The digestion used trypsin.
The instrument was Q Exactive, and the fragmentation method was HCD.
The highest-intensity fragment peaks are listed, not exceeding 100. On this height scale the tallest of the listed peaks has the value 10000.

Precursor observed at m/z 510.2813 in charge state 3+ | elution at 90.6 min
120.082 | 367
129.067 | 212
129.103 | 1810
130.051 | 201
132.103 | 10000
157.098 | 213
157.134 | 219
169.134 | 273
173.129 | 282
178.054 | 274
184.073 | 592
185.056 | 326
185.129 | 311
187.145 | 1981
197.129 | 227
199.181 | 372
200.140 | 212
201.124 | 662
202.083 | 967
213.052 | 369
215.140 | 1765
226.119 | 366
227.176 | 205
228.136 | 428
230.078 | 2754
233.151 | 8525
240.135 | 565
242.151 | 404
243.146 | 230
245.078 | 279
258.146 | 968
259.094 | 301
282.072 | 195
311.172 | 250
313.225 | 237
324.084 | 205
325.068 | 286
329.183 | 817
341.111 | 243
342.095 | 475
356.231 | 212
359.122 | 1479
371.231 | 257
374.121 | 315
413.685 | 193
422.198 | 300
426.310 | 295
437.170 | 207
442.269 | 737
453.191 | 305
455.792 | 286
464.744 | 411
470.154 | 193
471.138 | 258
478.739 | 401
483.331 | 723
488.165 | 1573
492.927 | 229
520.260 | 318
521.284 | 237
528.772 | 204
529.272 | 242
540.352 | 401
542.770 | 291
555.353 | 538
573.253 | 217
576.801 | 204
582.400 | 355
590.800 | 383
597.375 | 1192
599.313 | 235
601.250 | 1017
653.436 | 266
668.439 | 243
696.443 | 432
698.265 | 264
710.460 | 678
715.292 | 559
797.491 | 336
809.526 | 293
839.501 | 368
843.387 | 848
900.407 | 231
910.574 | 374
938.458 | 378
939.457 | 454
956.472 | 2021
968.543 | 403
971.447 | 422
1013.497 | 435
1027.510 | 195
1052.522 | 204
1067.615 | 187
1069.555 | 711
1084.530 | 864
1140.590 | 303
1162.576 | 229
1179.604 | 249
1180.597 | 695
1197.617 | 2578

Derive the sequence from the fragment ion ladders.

At charge 3+, a precursor m/z of 510.2813 gives a neutral mass of 1527.822 Da.

b series, N-terminal residue first, counted from a proton (1.007):
b2 230.078: +229.071 = perhaps D + N (order unknown)
b3 359.122: +129.044 = E
b4 488.165: +129.043 = E
b5 601.250: +113.085 = L/I
b6 715.292: +114.042 = N
b7 843.387: +128.095 = K
b8 956.472: +113.085 = L/I
b9 1069.555: +113.083 = L/I
b10 1140.590: +71.035 = A
b11 1197.617: +57.027 = G
End of the b ladder to MH+ - H2O: 313.20 = a stretch of undetermined residues

Putting the steps together: <gap 229.071>EELNKLLAG<gap 313.20>. This is not a full sequence. L stands for leucine or isoleucine, which have the same mass.

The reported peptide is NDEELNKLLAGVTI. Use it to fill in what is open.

229.071: ND, 229.070 by calculation
313.20: VTI, 313.200 by calculation
Total: 1527.814 Da calculated, 1527.822 Da from the precursor.

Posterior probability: 0.99
Peak identities: y1 +I at 132.103 | y2 +T at 233.151 | b2 +ND at 230.078 | b3 +E at 359.122 | b4 +E at 488.165 | b5 +L at 601.250 | b6 +N at 715.292 | b7 +K at 843.387 | b7^2 at 422.198 | b8 +L at 956.472 | b8^2 at 478.739 | b9 +L at 1069.555 | b10 +A at 1140.590 | b11 +G at 1197.617 | b11^2 at 599.313 | y2-H2O at 215.140 | y4-H2O at 371.231 | y5-H2O at 442.269 | y6-H2O at 555.353 | y7-H2O at 668.439 | y9-H2O at 910.574 | y9-H2O^2 at 455.792 | b2-NH3 at 213.052 | b3-H2O at 341.111 | b3-NH3 at 342.095 | b4-H2O at 470.154 | b4-NH3 at 471.138 | b6-NH3 at 698.265 | b7-NH3^2 at 413.685 | b8-H2O at 938.458 | b9-NH3 at 1052.522 | b11-H2O at 1179.604 | b11-NH3 at 1180.597 | b11-NH3^2 at 590.800 | a2 at 202.083 | a5 at 573.253 | int(AG) at 129.067 | int(GV-CO) at 129.103 | int(GV) at 157.098 | int(LA-CO) at 157.134 | int(VT-CO) at 173.129 | int(LA) at 185.129 | int(LL-CO) at 199.181 | int(LN-CO) at 200.140 | int(VT) at 201.124 | int(LL) at 227.176 | int(LN) at 228.136 | int(GVT-H2O) at 240.135 | int(LAG) at 242.151 | int(NK) at 243.146 | int(DE) at 245.078 | int(GVT) at 258.146 | int(EE) at 259.094 | int(AGVT) at 329.183 | int(LNK) at 356.231 | int(DEE) at 374.121 | int(KLLA) at 426.310